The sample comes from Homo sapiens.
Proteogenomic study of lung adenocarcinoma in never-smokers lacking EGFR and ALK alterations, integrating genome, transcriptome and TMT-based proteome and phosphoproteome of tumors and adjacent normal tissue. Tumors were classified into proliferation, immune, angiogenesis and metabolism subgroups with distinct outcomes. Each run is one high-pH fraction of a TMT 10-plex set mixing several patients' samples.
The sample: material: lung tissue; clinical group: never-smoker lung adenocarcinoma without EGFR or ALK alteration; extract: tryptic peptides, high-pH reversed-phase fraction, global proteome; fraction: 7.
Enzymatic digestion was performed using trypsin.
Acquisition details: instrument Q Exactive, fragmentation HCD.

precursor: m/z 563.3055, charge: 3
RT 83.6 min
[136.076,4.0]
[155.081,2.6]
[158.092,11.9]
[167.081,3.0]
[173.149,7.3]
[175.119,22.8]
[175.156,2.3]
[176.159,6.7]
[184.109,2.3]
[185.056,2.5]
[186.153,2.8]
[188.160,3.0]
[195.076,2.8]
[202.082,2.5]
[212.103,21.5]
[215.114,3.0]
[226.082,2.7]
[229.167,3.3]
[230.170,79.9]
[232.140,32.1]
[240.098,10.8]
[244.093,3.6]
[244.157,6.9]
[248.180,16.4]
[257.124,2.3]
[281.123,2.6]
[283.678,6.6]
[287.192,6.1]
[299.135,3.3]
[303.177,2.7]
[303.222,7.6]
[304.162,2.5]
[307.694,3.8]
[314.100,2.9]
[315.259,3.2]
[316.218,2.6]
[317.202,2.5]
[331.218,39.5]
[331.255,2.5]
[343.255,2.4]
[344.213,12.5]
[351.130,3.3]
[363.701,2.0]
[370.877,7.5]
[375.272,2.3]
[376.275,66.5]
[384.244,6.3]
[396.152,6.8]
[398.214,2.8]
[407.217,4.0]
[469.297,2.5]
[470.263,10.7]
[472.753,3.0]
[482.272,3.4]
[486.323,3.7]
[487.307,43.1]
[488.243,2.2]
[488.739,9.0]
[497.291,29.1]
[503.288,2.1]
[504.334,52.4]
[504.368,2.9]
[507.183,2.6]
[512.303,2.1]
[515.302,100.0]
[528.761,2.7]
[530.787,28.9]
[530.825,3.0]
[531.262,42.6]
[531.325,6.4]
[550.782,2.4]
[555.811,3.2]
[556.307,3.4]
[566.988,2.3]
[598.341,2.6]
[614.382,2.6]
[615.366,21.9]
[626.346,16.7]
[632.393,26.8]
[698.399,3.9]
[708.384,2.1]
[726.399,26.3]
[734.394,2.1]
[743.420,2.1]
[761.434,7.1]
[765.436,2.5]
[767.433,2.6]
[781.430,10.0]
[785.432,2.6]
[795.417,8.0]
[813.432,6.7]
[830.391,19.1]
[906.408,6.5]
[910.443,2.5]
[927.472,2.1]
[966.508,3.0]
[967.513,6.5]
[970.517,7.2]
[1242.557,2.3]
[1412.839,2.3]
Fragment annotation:
* 376.28 = y1 +K(tmt)
* 504.33 = y2 +Q
* 632.39 = y3 +Q
* 761.43 = y4 +E
* 331.22 = b1 +(tmt)-T
* 515.30 = b3 +PS
* 726.40 = b5 +PN
* 813.43 = b6 +S
* 927.47 = b7 +N
* 486.32 = y2-H2O
* 244.16 = y2-NH3++
* 614.38 = y3-H2O
* 615.37 = y3-NH3
* 743.42 = y4-H2O
* 472.75 = y6-H2O++
* 497.29 = b3-H2O
* 708.38 = b5-H2O
* 795.42 = b6-H2O
* 910.44 = b7-NH3
* 303.22 = a1
* 487.31 = a3
* 698.40 = a5
* 785.43 = a6
* 184.11 = internal PN-CO
* 202.08 = internal NS
* 212.10 = internal PN
* 226.08 = internal NE-H2O
* 244.09 = internal NE
* 257.12 = internal QQ
* 281.12 = internal SPN-H2O
* 299.14 = internal SPN
* 230.17 = intact tag
Peptide call: (tmt)-TPSPNSNEQQK(tmt)
Confidence: 0.99
Mods: a TMT 6/10/11-plex tag on the N-terminus and a TMT 6/10/11-plex tag on K11; Monoisotopic mass: 1686.8943 Da; Explained intensity: 57%; Cleavages seen: 8 of 10; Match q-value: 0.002; Protein: Differentially expressed in FDCP 6 homolog (DEF6, Q9H4E7); Protein positions: 595-605; Neutral mass: 1686.895 Da; Residues whose order the peaks leave open: P2-S3, P4-N5